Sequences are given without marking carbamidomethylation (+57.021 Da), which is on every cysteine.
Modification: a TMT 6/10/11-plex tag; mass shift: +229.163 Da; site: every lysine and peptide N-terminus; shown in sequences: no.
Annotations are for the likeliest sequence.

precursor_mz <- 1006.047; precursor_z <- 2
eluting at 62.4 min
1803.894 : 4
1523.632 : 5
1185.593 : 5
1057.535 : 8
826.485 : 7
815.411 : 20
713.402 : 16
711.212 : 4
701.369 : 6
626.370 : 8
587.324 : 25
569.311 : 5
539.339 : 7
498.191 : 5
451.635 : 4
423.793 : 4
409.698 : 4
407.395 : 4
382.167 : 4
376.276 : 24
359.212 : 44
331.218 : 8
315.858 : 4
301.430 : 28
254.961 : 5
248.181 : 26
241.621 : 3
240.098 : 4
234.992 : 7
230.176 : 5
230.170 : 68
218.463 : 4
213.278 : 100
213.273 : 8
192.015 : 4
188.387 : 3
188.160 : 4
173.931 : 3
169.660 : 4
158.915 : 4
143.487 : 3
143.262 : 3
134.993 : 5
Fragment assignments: y1 +K 376.276, y2 +Y 539.339, y3 +S 626.370, y4 +S 713.402, y5 +I 826.485, b1 +E 359.212, b3 +ID 587.324, b4 +N 701.369, b5 +N 815.411, b7 +IE 1057.535, b8 +Q 1185.593, b3-18 569.311, a1 331.218, cleaved tag 230.170
Best hit: EIDNNIEQISSYK [99%]
PTMs: only the fixed ones; Formula: C82[13C]8H145N19[15N]2O30; Intensity explained: 49%; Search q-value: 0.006; Taxon: Homo sapiens

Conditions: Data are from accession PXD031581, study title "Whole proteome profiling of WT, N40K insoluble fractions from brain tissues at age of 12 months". The sample was prepared from Mus musculus. Sample details: run type: fraction series; material: hippocampus; time: 12 months of age; extract: RIPA-insoluble fraction (8 M urea, 2% SDS); tmt mix: wild type and N40K transgenic; fraction: 35. The peptides come from proteins digested with trypsin. The fragmentation method was HCD, and the measurements were made on Q Exactive HF.